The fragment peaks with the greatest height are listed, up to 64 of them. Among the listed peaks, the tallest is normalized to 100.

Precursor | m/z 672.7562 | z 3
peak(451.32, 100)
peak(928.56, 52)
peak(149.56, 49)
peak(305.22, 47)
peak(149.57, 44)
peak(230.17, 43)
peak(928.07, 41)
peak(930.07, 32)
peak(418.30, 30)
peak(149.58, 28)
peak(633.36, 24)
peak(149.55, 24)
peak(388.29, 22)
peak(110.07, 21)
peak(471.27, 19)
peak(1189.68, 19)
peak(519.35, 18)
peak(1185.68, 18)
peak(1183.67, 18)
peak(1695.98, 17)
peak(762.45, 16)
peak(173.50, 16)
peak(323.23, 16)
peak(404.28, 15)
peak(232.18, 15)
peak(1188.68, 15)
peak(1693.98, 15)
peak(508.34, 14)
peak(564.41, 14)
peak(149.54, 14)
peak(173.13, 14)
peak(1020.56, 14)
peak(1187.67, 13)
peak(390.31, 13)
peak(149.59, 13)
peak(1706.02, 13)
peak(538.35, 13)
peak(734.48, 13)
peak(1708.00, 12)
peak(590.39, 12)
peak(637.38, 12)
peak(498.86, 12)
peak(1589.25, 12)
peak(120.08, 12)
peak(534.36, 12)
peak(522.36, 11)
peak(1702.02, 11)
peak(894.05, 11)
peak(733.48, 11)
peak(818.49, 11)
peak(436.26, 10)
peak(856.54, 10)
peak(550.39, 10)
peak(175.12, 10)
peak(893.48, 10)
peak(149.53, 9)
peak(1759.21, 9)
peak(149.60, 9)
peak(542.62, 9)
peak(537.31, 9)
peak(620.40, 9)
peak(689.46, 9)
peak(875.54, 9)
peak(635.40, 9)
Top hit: (+304.21)-LTAVESDLK(+304.21)K(+304.21)
Reliability: 98%
Next best: none found
Mods: a TMTpro tag on the N-terminus, a TMTpro tag on K9 and a TMTpro tag on K10
Explained intensity: 22%
Cleavages seen: 7 of 9
From protein: Collectin-12 (Colec12, Q8K4Q8)
Measured neutral mass: 2015.247 Da
Ion assignments: 305.22 tag ion, 390.31 a1, 418.30 b1, 451.32 y1, 498.86 y3(2+), 519.35 b2, 590.39 b3, 689.46 b4, 818.49 b5, 1020.56 b7

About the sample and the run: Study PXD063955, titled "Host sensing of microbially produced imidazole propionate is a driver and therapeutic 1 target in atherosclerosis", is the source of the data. The sample was sourced from Mus musculus. The peptides result from digestion with trypsin. The peptide ions were fragmented by HCD; the mass spectrometer was Orbitrap Fusion.